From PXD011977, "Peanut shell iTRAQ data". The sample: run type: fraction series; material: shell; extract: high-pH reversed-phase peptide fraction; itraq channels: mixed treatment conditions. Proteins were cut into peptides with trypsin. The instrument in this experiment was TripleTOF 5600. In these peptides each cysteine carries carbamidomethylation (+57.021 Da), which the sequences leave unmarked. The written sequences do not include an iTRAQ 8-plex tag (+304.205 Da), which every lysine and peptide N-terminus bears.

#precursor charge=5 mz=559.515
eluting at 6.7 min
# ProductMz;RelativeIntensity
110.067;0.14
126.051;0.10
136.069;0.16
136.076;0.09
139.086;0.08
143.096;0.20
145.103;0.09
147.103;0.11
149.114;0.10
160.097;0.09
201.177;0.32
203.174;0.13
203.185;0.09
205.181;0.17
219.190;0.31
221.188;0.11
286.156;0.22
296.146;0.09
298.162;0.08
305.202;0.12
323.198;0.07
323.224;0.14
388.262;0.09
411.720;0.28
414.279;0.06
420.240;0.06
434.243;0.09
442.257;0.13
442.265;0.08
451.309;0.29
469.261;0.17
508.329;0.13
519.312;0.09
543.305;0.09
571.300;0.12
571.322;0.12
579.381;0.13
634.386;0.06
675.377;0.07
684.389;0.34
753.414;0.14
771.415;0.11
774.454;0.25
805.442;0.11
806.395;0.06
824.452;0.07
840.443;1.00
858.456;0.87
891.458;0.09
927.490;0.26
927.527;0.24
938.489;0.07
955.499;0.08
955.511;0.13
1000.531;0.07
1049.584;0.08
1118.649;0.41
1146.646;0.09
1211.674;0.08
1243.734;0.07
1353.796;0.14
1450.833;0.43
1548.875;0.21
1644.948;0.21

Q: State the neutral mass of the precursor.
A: Take the m/z, subtract 1.00728, multiply what remains by 5, and you get 2792.539 Da.

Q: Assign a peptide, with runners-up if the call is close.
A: HELSSPPPPPPPKEEDK - very high, 99%

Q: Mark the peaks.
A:
mz,ion
286.16,b2^2+
414.28,a1
442.27,b1
451.31,y1
469.26,b6-18^2+
571.32,b2
684.39,b3
753.41,b4-18
771.42,b4
774.45,y8^2+
840.44,b5-18
858.46,b5
955.51,b6
1353.80,y6
1450.83,y7
1644.95,y9

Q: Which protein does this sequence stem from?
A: Patellin-3 (Ahy_B03g067309, A0A445A6E4), residues 120 to 136; it is shared, with other genes numbering 1.

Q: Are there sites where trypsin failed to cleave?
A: 1 altogether: after K13.